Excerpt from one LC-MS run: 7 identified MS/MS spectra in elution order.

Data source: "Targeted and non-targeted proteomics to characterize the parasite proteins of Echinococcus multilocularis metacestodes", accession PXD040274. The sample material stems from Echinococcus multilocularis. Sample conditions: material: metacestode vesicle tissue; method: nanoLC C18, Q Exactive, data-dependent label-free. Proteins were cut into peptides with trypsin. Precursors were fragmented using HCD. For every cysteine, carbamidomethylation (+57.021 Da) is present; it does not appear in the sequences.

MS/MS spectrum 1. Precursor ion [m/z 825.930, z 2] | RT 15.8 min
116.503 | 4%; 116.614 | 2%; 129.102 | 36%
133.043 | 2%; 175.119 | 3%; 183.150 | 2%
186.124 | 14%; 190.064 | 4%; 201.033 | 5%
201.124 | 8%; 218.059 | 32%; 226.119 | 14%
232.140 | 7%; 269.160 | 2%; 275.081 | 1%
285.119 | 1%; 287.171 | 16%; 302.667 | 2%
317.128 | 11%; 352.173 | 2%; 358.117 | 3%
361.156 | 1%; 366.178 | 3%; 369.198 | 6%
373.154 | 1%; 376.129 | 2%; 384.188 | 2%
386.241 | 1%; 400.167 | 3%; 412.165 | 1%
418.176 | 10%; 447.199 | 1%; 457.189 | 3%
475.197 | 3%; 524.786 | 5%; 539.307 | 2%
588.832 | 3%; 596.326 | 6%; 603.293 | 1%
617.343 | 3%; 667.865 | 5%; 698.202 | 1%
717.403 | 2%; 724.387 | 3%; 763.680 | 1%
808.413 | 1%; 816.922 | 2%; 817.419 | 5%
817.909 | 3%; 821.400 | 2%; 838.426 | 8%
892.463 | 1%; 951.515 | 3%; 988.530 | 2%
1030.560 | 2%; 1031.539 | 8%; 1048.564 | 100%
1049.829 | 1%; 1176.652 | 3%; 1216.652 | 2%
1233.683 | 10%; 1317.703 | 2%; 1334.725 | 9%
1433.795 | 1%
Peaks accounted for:
m/z 133.043: Imm-C(cam)
m/z 175.119: y1
m/z 186.124: int(GK)
m/z 190.064: a2
m/z 201.124: int(VT)
m/z 218.059: b2
m/z 232.140: y2
m/z 269.160: int(TGK-H2O)
m/z 287.171: int(TGK)
m/z 317.128: b3
m/z 352.173: y3-NH3
m/z 361.156: int(CVT)
m/z 369.198: y3
m/z 386.241: int(VTGK)
m/z 400.167: b4-H2O
m/z 418.176: b4
m/z 447.199: a5
m/z 457.189: b5-H2O
m/z 475.197: b5
m/z 524.786: y10++
m/z 539.307: y5
m/z 588.832: y11++
m/z 596.326: y6
m/z 603.293: b6
m/z 617.343: y12++
m/z 667.865: y13++
m/z 717.403: y14++
m/z 724.387: y7
m/z 816.922: prec-H2O++
m/z 817.419: prec-NH3++
m/z 821.400: y8-NH3
m/z 838.426: y8
m/z 951.515: y9
m/z 1031.539: y10-NH3
m/z 1048.564: y10
m/z 1176.652: y11
m/z 1216.652: y12-NH3
m/z 1233.683: y12
m/z 1317.703: y13-NH3
m/z 1334.725: y13
m/z 1433.795: y14
Rank 1: GCVTGKPINQGGIHGR (prob. 99%)
Intensity explained: 77%
Backbone bonds with an ion: 13 of 15
From protein: Glutamate dehydrogenase (A0A068Y8H1)
Observed mass: 1649.845 Da
Order not fixed by the main ion series: G1-C2, G12-I13

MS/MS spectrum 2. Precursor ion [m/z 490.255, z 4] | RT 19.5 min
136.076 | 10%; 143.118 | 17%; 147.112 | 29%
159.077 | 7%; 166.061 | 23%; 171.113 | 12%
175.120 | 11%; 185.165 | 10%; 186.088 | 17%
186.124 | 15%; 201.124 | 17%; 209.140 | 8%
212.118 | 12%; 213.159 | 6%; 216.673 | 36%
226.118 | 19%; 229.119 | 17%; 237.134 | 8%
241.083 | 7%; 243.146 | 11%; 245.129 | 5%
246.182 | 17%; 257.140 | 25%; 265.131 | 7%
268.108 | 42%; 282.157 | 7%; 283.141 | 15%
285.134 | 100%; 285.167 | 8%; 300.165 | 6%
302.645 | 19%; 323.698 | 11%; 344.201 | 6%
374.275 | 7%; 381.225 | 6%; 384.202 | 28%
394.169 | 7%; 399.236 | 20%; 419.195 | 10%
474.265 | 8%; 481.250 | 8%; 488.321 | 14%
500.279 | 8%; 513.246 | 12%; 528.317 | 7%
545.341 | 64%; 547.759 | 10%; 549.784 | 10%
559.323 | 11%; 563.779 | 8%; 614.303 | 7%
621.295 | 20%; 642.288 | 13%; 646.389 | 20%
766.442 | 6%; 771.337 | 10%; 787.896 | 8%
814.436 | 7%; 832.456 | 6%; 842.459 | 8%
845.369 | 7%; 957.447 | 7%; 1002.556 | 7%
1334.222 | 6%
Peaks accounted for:
m/z 143.118: int(GL-CO)
m/z 147.112: y1
m/z 159.077: int(TG)
m/z 171.113: int(GL)
m/z 186.124: int(GK)
m/z 201.124: int(VE-CO)
m/z 209.140: int(HV-CO)
m/z 229.119: int(VE)
m/z 237.134: int(HV)
m/z 243.146: int(NK)
m/z 246.182: y2
m/z 257.140: a2
m/z 285.134: b2
m/z 300.165: int(GNK)
m/z 323.698: y6++
m/z 374.275: y3
m/z 384.202: b3
m/z 399.236: int(GNKV)
m/z 488.321: y4
m/z 513.246: b4
m/z 528.317: y5-NH3
m/z 545.341: y5
m/z 563.779: b10++
m/z 621.295: b11++
m/z 642.288: b5
m/z 646.389: y6
m/z 771.337: b6
m/z 787.896: y15++
m/z 814.436: y8-H2O
m/z 832.456: y8
m/z 1002.556: y10
Rank 1: FHVEEEGKGLDATGNKVK (prob. 99%)
Intensity explained: 59%
Backbone bonds with an ion: 14 of 17
From protein: Phosphoglycerate kinase (EmuJ_001043100, A0A068YDR2)
Observed mass: 1956.991 Da
Order not fixed by the main ion series: F1-H2, G7-K8, G9-L10

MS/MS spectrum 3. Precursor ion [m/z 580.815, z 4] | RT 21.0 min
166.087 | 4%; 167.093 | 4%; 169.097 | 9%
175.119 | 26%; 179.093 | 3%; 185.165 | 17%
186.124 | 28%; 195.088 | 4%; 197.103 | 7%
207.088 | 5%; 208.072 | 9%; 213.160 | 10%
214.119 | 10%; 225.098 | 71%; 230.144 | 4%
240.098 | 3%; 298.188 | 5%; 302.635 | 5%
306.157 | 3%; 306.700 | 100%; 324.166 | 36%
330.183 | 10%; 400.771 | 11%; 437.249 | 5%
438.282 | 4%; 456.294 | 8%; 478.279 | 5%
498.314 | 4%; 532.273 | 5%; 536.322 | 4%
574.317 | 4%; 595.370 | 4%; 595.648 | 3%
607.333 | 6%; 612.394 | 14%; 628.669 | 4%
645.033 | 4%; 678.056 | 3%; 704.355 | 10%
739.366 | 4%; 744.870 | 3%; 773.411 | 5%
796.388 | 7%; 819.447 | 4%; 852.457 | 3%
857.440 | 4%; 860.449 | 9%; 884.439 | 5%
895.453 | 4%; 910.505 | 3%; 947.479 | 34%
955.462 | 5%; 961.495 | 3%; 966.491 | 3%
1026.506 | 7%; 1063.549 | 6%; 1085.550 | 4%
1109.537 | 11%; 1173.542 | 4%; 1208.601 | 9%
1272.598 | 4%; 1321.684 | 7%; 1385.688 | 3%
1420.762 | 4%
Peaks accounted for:
m/z 169.097: int(PA)
m/z 175.119: y1
m/z 185.165: int(VI-CO)
m/z 197.103: a2
m/z 207.088: b2-H2O
m/z 213.160: int(VI)
m/z 225.098: b2
m/z 298.188: y5-NH3++
m/z 306.157: b3-H2O
m/z 306.700: y5++
m/z 324.166: b3
m/z 437.249: b4
m/z 438.282: int(PALR)
m/z 498.314: y4-NH3
m/z 536.322: b5
m/z 595.370: y5-NH3
m/z 595.648: y16+++
m/z 612.394: y5
m/z 628.669: y17+++
m/z 704.355: b13++
m/z 739.366: b14-NH3++
m/z 819.447: y15++
m/z 884.439: y16-NH3++
Rank 1: SHVIVM[Oxidation]AATNRPNSVDPALRR (prob. 90%)
Intensity explained: 56%
Backbone bonds with an ion: 8 of 20
From protein: vesicle-fusing ATPase (EmuJ_000471600, A0A068XZ47)
Observed mass: 2319.231 Da
Order not fixed by the main ion series: S1-H2, A7-N13, S14-D16, P17-R20

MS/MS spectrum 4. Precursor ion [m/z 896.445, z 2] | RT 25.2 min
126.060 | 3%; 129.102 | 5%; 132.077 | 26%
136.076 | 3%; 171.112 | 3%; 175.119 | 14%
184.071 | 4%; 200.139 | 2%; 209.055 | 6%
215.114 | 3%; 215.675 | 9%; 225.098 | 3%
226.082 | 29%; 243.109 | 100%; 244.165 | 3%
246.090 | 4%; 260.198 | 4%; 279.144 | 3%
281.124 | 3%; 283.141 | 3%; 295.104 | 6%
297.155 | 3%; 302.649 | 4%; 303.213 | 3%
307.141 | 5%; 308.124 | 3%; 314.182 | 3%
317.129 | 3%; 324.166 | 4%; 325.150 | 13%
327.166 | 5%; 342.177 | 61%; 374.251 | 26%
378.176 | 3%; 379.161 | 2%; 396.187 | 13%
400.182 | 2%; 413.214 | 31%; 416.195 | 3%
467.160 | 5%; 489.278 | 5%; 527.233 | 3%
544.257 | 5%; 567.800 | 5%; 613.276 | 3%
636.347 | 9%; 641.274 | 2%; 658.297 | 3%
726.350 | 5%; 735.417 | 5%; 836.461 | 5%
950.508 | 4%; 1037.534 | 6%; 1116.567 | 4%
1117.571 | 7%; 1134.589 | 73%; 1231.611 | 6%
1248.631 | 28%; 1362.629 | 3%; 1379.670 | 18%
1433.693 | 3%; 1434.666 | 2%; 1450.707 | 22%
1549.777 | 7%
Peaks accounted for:
m/z 171.112: int(VA)
m/z 175.119: y1
m/z 200.139: int(AK)
m/z 215.114: a2
m/z 225.098: b2-H2O
m/z 226.082: b2-NH3
m/z 243.109: b2
m/z 246.090: int(MN)
m/z 303.213: y2
m/z 314.182: a3
m/z 317.129: int(AMN)
m/z 324.166: b3-H2O
m/z 325.150: b3-NH3
m/z 342.177: b3
m/z 374.251: y3
m/z 396.187: b4-NH3
m/z 400.182: int(PSNT)
m/z 413.214: b4
m/z 416.195: int(VAMN)
m/z 489.278: y4
m/z 527.233: b5-NH3
m/z 544.257: b5
m/z 567.800: y10++
m/z 636.347: y5
m/z 641.274: b6-NH3
m/z 658.297: b6
m/z 735.417: y6
m/z 836.461: y7
m/z 950.508: y8
m/z 1037.534: y9
m/z 1117.571: y10-NH3
m/z 1134.589: y10
m/z 1231.611: y11-NH3
m/z 1248.631: y11
m/z 1379.670: y12
m/z 1433.693: y13-NH3
m/z 1450.707: y13
m/z 1549.777: y14
Rank 1: NQVAMNPSNTVFDAKR (prob. 99%)
Intensity explained: 81%
Backbone bonds with an ion: 14 of 15
From protein: Heat shock 70 kDa protein 4 (EmuJ_001085400, A0A068YEZ5)
Observed mass: 1790.875 Da
Order not fixed by the main ion series: N1-Q2

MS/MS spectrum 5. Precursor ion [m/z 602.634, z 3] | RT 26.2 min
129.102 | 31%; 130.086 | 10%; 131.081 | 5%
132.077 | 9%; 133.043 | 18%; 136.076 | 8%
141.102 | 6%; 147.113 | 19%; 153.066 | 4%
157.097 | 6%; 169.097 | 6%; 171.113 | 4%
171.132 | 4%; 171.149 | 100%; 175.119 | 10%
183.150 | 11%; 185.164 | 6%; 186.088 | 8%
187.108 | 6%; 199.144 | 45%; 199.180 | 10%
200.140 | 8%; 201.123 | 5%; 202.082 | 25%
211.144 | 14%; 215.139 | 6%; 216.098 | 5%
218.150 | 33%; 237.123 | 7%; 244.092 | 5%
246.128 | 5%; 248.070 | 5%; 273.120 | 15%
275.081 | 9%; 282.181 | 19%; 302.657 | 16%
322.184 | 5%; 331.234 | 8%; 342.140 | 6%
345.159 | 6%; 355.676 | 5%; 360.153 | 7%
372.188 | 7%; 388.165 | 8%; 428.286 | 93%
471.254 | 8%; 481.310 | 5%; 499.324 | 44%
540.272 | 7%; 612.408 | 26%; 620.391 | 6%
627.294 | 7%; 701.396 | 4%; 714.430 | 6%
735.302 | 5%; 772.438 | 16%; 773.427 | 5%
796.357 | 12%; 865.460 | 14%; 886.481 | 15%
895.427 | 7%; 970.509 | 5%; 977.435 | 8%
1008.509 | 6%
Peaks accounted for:
m/z 129.102: y1-H2O
m/z 130.086: y1-NH3
m/z 133.043: Imm-C(cam)
m/z 141.102: int(AP-CO)
m/z 147.113: y1
m/z 169.097: int(AP)
m/z 171.149: a2
m/z 183.150: int(PL-CO)
m/z 186.088: int(NA)
m/z 187.108: int(VS)
m/z 199.144: b2
m/z 200.140: y2-H2O
m/z 201.123: y2-NH3
m/z 202.082: int(SN)
m/z 211.144: int(PL)
m/z 216.098: int(TN)
m/z 218.150: y2
m/z 248.070: int(SC)
m/z 273.120: int(SNA)
m/z 275.081: int(NC)
m/z 282.181: int(LAP)
m/z 331.234: y3
m/z 345.159: int(CLA)
m/z 360.153: int(SNAS)
m/z 372.188: int(VSNA)
m/z 388.165: int(NCL)
m/z 428.286: y4
m/z 471.254: b5
m/z 499.324: y5
m/z 612.408: y6
m/z 772.438: y7
m/z 886.481: y8
m/z 970.509: y9-NH3
Rank 1: VVSNASCTTNCLAPLAK (prob. 99%)
Intensity explained: 75%
Backbone bonds with an ion: 10 of 16
Observed mass: 1804.880 Da
Order not fixed by the main ion series: S3-A5, S6-T9

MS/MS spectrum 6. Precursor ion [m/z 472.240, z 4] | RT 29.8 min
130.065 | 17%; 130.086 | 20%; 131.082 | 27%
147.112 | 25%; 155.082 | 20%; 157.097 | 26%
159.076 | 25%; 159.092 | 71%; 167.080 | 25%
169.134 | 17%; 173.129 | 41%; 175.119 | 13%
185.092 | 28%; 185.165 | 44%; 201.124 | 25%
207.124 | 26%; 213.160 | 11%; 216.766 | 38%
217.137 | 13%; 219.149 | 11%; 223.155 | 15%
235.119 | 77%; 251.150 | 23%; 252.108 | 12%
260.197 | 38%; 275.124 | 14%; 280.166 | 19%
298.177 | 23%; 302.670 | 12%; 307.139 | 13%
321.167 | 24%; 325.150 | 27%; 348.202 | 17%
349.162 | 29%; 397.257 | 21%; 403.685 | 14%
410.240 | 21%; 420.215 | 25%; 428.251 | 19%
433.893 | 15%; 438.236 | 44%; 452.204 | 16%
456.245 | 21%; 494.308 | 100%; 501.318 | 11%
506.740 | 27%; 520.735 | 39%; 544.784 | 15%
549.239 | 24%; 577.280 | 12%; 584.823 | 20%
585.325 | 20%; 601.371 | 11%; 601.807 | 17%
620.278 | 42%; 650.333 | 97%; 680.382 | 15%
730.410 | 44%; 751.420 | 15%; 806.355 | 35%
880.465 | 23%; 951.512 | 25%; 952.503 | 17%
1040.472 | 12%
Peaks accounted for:
m/z 130.086: y1-NH3
m/z 131.082: a2
m/z 147.112: y1
m/z 159.076: b2
m/z 159.092: Imm-W
m/z 251.150: y6+++
m/z 252.108: int(GGH)
m/z 260.197: y2
m/z 280.166: int(PSL-H2O)
m/z 298.177: int(PSL)
m/z 325.150: b4-H2O
m/z 348.202: int(PHI)
m/z 349.162: int(PGGH)
m/z 397.257: y3
m/z 428.251: a5
m/z 433.893: y12+++
m/z 438.236: b5-H2O
m/z 456.245: b5
m/z 494.308: y4
m/z 544.784: y9++
m/z 549.239: int(PGGHAE)
m/z 601.807: y11++
m/z 650.333: y12++
m/z 680.382: y5
m/z 751.420: y6
m/z 880.465: y7
m/z 951.512: y8
Rank 1: TGPSLMPGGHAEAWPHIK (prob. 99%)
Intensity explained: 48%
Backbone bonds with an ion: 13 of 17
From protein: 6-phosphogluconate dehydrogenase, decarboxylating (EmuJ_000846400, A0A068Y8L0)
Observed mass: 1884.931 Da
Order not fixed by the main ion series: T1-G2, P3-L5

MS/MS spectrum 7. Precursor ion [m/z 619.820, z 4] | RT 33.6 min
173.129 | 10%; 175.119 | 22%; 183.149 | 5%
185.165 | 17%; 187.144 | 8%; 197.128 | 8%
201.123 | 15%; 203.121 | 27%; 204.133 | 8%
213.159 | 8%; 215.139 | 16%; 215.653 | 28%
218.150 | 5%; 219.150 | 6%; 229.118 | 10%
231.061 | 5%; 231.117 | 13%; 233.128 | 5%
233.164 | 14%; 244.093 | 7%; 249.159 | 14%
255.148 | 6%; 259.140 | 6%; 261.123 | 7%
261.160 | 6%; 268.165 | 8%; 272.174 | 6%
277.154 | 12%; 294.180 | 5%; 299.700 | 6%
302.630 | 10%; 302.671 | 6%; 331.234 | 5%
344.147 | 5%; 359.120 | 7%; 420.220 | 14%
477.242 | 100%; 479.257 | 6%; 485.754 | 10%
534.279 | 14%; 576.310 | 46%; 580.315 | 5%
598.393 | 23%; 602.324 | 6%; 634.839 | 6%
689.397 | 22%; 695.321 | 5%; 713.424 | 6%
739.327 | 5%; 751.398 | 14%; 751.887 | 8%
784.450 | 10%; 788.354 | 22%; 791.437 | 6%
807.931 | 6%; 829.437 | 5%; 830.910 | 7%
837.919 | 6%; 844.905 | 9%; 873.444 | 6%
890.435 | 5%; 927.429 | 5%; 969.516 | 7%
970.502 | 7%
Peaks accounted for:
m/z 175.119: y1
m/z 185.165: int(IV-CO)
m/z 201.123: int(DI-CO)
m/z 203.121: a2
m/z 213.159: int(IV)
m/z 229.118: int(DI)
m/z 231.061: int(DD)
m/z 231.117: b2
m/z 259.140: y2-NH3
m/z 344.147: int(DID)
m/z 420.220: y4
m/z 477.242: y5
m/z 485.754: b9-H2O++
m/z 576.310: y6
m/z 689.397: y7
m/z 844.905: b15++
m/z 970.502: b9-H2O
Rank 1: VMEDSGLKKEDIDDIVLVGGSTR (prob. 90%)
Intensity explained: 46%
Backbone bonds with an ion: 7 of 22
Observed mass: 2475.251 Da
Order not fixed by the main ion series: V1-M2, E3-I15, G20-T22